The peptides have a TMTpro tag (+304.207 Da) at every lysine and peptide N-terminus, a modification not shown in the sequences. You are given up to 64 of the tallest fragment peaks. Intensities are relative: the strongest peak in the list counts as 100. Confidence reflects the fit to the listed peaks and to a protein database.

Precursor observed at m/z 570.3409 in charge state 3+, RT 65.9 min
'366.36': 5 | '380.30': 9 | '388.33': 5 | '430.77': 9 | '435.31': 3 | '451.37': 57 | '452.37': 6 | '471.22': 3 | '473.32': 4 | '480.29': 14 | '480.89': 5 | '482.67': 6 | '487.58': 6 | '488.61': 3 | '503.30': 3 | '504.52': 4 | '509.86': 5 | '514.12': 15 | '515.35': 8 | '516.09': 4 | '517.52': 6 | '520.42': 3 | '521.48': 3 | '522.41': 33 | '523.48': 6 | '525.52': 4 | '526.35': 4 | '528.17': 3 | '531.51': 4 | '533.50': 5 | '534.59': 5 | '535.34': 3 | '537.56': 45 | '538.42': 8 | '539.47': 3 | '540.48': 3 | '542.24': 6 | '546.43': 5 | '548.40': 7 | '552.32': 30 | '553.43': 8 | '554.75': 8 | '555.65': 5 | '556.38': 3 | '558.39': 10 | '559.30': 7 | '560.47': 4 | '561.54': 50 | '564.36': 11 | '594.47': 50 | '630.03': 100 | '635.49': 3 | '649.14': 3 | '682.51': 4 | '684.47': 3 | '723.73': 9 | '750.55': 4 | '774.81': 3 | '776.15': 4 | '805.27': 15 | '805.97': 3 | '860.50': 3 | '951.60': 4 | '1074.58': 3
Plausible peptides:
1) GQQIEVDLAK [99%]
PTMs: only the fixed ones
Formula: C63[13C]14H131N15[15N]4O23
Precursor mass error: -0.4 ppm
Intensity explained: 51%
Order taken from the database: G1-Q3, I4-E5
Peak assignments: 430.77 b5^2+; 451.37 y1; 452.37 y1 isotope; 480.29 b6^2+; 522.41 y2; 523.48 y2 isotope; 537.56 b7^2+ or y7-H2O^2+; 546.43 y7^2+; 564.36 precursor-H2O^3+; 594.47 b8^2+; 630.03 b9^2+; 635.49 y3; 750.55 y4; 860.50 b5; 1074.58 b7

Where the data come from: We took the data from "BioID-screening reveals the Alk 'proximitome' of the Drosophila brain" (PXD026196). The biological source of the sample is Drosophila melanogaster. Digested with trypsin. These are CID spectra acquired on Orbitrap Fusion Lumos. Fragments were measured at unit resolution, so match them within 0.5 m/z.